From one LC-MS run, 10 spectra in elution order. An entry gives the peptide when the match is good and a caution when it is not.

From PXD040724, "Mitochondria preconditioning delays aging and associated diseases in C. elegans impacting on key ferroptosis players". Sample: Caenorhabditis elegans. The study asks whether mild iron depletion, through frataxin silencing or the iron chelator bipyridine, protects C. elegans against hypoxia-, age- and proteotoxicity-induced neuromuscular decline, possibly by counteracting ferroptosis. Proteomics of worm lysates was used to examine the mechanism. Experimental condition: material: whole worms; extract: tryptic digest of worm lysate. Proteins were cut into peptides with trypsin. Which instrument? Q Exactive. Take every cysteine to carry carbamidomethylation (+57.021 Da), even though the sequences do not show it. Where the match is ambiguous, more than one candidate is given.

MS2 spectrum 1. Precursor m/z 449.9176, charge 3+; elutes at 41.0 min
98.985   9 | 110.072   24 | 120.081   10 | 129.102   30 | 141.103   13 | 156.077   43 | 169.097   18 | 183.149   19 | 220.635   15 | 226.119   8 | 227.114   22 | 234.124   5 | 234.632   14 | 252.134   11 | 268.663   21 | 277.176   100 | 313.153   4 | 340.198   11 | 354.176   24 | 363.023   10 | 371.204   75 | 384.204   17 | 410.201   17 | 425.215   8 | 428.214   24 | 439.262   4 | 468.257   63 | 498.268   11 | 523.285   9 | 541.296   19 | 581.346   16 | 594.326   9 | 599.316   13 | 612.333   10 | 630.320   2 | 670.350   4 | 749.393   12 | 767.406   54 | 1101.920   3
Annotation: 110.072 immonium H, 120.081 b(3)-H2O 2+, 141.103 internal PA-CO, 156.077 y(1), 169.097 internal PA, 226.119 b(5)-NH3 2+, 227.114 y(2), 234.632 b(5) 2+, 340.198 y(3), 354.176 b(4)-NH3, 371.204 b(4), 384.204 y(8) 2+, 428.214 internal PATSA, 468.257 b(5), 498.268 y(5), 541.296 internal PATSAI, 581.346 b(6), 599.316 y(6), 670.350 y(7), 749.393 y(8)-H2O, 767.406 y(8)
Best candidate: AKGNPIPATSAIAH
Confidence: 99%
Other possibilities: -

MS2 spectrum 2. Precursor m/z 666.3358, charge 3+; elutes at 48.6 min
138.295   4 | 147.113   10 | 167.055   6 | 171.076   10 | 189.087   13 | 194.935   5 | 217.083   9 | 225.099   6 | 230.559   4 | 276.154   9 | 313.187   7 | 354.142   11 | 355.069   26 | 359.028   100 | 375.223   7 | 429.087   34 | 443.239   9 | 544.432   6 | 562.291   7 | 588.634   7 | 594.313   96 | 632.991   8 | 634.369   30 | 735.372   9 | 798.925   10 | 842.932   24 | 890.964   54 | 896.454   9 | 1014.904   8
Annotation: 147.113 y(1), 189.087 a(2), 217.083 b(2), 276.154 y(2), 313.187 internal PSK, 375.223 y(3), 594.313 y(15) 3+, 798.925 y(13) 2+, 890.964 y(15) 2+, 896.454 y(7)
Best candidate: TDPSKHQHGITCFLVEK
Confidence: 90%
Other possibilities: -

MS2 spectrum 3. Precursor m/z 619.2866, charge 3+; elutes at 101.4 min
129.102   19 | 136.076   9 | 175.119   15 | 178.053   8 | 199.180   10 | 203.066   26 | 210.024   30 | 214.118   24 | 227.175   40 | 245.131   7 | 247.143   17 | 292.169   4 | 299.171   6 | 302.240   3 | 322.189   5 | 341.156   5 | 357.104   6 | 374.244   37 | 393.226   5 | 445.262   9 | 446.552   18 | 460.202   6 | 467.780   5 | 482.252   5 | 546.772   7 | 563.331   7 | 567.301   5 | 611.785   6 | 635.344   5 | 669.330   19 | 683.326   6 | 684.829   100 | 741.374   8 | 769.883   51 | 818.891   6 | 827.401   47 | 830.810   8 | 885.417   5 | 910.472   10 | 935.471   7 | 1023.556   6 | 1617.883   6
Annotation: 175.119 y(1), 203.066 b(2), 357.104 b(4)-H2O, 445.262 y(3), 482.252 y(7) 2+, 546.772 y(8) 2+, 684.829 y(10) 2+, 741.374 y(11) 2+, 769.883 y(12) 2+, 827.401 y(13) 2+
Best candidate: SDDGIFEEEFIENRR
Confidence: 99%
Other possibilities: -

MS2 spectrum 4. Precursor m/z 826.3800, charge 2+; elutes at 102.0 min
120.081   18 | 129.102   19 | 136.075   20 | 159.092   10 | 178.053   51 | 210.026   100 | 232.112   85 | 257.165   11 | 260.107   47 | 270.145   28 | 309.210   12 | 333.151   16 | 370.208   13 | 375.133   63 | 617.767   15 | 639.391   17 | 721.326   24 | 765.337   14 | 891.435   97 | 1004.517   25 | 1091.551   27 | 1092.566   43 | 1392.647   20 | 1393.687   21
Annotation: 129.102 y(1)-H2O, 159.092 immonium W, 232.112 a(2), 260.107 b(2), 375.133 b(3), 721.326 y(7), 891.435 y(9), 1004.517 y(10), 1091.551 y(11), 1392.647 y(13)
Best candidate: CVDWSIGLCTGGAQK
Confidence: 90%
Other possibilities: -

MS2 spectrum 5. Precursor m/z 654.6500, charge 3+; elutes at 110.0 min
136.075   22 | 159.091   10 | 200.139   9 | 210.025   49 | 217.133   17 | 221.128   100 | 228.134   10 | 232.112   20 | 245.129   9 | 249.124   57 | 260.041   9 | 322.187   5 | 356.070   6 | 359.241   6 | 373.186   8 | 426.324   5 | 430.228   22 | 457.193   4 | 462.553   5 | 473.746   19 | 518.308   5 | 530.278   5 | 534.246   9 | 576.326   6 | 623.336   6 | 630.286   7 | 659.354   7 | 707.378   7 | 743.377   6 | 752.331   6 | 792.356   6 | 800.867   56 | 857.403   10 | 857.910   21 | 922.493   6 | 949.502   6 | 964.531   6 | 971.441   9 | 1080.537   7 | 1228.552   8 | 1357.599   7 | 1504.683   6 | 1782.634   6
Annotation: 217.133 internal PF-CO, 221.128 a(2), 245.129 internal PF, 249.124 b(2), 373.186 internal PFQ, 430.228 y(4), 534.246 y(13) 3+, 630.286 internal PFQQE, 752.331 y(12) 2+, 792.356 y(13)-NH3 2+, 800.867 y(13) 2+, 857.403 y(14) 2+, 971.441 y(8), 1228.552 y(10)
Best candidate: TFLPFQQEIMCHGPEK
Confidence: 90%
Other possibilities: -

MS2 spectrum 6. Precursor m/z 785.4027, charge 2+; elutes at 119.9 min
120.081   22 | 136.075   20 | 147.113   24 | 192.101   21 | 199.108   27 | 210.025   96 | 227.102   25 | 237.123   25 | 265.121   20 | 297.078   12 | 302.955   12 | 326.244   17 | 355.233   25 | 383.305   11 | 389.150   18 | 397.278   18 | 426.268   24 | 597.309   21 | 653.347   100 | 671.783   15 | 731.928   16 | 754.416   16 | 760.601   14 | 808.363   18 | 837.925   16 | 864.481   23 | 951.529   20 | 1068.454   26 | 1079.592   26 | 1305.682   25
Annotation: 120.081 immonium F, 136.075 immonium Y, 147.113 y(1), 199.108 internal TP, 227.102 internal PE, 237.123 a(2), 265.121 b(2), 653.347 y(11) 2+, 951.529 y(8), 1079.592 y(9), 1305.682 y(11)
Best candidate: YTPEQSAFVWTIK
Confidence: 90%
Other possibilities: -

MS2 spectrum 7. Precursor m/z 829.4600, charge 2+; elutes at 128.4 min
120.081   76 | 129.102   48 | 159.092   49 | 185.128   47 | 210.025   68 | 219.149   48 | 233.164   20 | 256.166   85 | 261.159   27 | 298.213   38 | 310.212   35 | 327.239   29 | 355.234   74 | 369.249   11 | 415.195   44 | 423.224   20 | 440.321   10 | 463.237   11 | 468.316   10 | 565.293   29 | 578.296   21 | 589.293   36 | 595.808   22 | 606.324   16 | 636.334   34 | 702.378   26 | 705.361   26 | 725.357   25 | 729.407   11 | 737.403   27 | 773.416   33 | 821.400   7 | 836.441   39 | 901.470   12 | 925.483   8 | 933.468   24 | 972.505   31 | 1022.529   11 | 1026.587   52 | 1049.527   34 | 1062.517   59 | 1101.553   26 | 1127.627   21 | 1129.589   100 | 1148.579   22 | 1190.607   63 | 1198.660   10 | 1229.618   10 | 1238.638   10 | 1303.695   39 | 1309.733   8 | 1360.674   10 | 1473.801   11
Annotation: 129.102 y(1)-H2O, 185.128 b(2), 256.166 b(3), 327.239 a(4), 355.234 b(4), 440.321 a(5), 463.237 y(5), 468.316 b(5), 595.808 y(11) 2+, 705.361 y(7), 737.403 y(14) 2+, 933.468 y(9), 1062.517 y(10), 1190.607 y(11), 1303.695 y(12), 1309.733 b(13), 1473.801 y(14)
Best candidate: ALAVIKEIDELGGMAK
Confidence: 99%
Other possibilities: -

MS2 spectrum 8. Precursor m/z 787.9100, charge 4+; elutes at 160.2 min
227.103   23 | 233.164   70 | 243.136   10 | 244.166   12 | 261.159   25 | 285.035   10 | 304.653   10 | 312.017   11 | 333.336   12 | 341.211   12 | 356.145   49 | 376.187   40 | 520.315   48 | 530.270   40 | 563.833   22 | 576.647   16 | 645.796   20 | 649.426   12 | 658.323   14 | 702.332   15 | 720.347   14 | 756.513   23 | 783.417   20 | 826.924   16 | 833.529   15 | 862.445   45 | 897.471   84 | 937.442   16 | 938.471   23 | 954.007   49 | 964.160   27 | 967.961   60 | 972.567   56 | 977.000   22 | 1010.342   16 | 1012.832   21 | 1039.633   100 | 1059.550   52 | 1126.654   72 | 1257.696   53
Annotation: 233.164 a(2), 261.159 b(2), 356.145 internal EPE, 376.187 b(3), 520.315 y(9) 2+, 563.833 y(10) 2+, 756.513 y(6), 783.417 parent-H2O 4+, 1039.633 y(9), 1126.654 y(10), 1257.696 y(11)
Best candidate: IFDICLQGHLPEPEELMSPADNILLKR
Confidence: 60%
Other possibilities: -

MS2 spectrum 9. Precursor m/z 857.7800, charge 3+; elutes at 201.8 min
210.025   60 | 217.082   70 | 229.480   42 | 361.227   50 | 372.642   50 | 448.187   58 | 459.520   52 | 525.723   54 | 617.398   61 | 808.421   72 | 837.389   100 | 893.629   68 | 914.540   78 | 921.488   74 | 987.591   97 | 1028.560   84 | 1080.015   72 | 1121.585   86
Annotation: 217.082 b(2), 914.540 y(9), 921.488 y(16) 2+, 1028.560 y(18) 2+, 1121.585 y(20) 2+
Best candidate: ESIDATIVQWTHFEQALAAVVSR
Confidence: 60%
Other possibilities: -

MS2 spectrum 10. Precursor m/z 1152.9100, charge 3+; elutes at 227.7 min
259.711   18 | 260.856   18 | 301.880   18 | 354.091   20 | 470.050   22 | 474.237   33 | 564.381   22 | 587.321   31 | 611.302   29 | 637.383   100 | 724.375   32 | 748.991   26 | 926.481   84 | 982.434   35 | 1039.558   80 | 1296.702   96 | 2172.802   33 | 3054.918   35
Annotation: 474.237 b(4), 587.321 b(5), 611.302 y(5), 926.481 y(8), 1039.558 y(9), 1296.702 y(12)
Best candidate: ITMQILSETPEDESMLNDISAVITTLTFSEK
Confidence: 60%
Other possibilities: -